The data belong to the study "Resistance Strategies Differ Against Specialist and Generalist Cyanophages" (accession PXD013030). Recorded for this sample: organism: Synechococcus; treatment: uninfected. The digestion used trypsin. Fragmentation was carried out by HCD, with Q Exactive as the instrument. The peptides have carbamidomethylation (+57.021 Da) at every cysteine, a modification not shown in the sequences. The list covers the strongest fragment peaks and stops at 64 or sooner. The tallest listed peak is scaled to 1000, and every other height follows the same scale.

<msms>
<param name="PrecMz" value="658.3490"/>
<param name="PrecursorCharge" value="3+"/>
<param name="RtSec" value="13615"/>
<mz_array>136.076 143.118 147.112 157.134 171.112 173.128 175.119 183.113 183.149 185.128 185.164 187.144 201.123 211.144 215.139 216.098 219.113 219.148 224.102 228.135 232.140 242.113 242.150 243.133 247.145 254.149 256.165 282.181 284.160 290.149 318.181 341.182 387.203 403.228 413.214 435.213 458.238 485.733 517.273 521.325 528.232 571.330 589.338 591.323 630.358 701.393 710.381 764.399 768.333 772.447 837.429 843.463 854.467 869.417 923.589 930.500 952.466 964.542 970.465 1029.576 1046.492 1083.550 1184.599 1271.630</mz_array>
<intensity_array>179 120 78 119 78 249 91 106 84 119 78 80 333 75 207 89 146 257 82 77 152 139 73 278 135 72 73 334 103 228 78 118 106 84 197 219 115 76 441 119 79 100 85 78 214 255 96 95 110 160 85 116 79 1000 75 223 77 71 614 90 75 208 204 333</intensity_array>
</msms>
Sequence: LSVFAALSTITPLMDHEK
Probability correct: 99%
PTMs: none
Calculated mass: 1972.0339 Da
Precursor mass error: -4.4 ppm
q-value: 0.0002
Ion assignments: y1 (147.112) | int AL-CO (157.134) | a2 (173.128) | b2-H2O (183.113) | int PL-CO (183.149) | int AL (185.128) | int TI-CO (187.144) | b2 (201.123) | int PL (211.144) | int TI (215.139) | int FA (219.113) | int VF-CO (219.148) | int VF (247.145) | int AAL (256.165) | b3-H2O (282.181) | int FAA (290.149) | int VFA (318.181) | y3 (413.214) | y7^2 (435.213) | y8^2 (485.733) | b6-H2O (571.330) | b6 (589.338) | y15^2 (837.429) | y7 (869.417) | y8-H2O (952.466) | y8 (970.465) | y9 (1083.550) | y10 (1184.599) | y11 (1271.630)